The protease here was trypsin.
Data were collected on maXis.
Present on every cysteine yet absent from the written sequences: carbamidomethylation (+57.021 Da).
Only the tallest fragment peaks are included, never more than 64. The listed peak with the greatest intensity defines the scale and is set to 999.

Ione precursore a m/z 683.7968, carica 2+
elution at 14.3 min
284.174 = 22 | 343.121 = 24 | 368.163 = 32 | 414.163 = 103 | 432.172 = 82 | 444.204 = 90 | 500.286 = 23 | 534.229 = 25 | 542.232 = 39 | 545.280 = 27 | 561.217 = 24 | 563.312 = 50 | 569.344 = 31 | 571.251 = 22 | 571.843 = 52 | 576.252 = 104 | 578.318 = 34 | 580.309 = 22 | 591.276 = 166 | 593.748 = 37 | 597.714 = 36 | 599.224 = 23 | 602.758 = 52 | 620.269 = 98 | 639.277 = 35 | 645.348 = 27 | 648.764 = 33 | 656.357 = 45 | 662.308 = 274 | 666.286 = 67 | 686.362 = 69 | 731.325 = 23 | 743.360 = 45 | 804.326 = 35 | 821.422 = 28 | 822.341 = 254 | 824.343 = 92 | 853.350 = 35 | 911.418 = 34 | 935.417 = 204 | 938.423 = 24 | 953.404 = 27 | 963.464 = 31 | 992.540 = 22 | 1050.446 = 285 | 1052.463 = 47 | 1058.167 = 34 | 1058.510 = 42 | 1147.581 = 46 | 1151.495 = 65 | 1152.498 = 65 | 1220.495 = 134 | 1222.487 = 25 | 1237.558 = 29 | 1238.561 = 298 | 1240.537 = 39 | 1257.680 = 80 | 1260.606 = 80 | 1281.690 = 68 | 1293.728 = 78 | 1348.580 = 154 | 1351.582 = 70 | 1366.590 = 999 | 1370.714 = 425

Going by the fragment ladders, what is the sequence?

The neutral mass calculated from the precursor m/z 683.7968 and charge 2+ is 1365.579 Da.

y series, C-terminal end first, starting from the mass of water plus a proton (19.018):
y2 284.174: +265.156 = perhaps H + K (order unknown)
y3 444.204: +160.030 = C(+57.02)
y4 591.276: +147.072 = F
y5 662.308: +71.032 = A
y6 822.341: +160.033 = C(+57.02)
y7 935.417: +113.076 = L/I
y8 1050.446: +115.029 = D
y9 1151.495: +101.049 = T
Step from the final y ion to the whole peptide (MH+): 215.09 = perhaps N + T, or Q + S (order unknown)

b series, reading in from the N-terminus, initial value a proton (1.007):
b(n) 432.172: +431.165 = an unresolved gap
b(n) 1220.495: +788.323 = an unresolved gap
Step from the last b ion to MH+ less water: 128.08 = K

b 1220.495 plus y 284.174 differs from the neutral mass plus two protons by 137.08 = H

Combined: <gap 215.09>TDLCAFCHK. These steps give only the mass of each gap. Any L could be I.

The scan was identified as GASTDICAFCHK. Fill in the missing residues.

GAS weighs 215.091, for the gap of 215.09.
Peptide mass: 1365.581 Da (calculated).

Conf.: confident, 99%
Marked peaks: y2 at 284.174 | b5-H2O at 414.163 | b5 at 432.172 | y3 at 444.204 | y9^2 at 576.252 | y4 at 591.276 | y5 at 662.308 | y6 at 822.341 | y7 at 935.417 | y8 at 1050.446 | y9 at 1151.495 | y9 isotope at 1152.498 | b11 at 1220.495 | precursor at 1366.590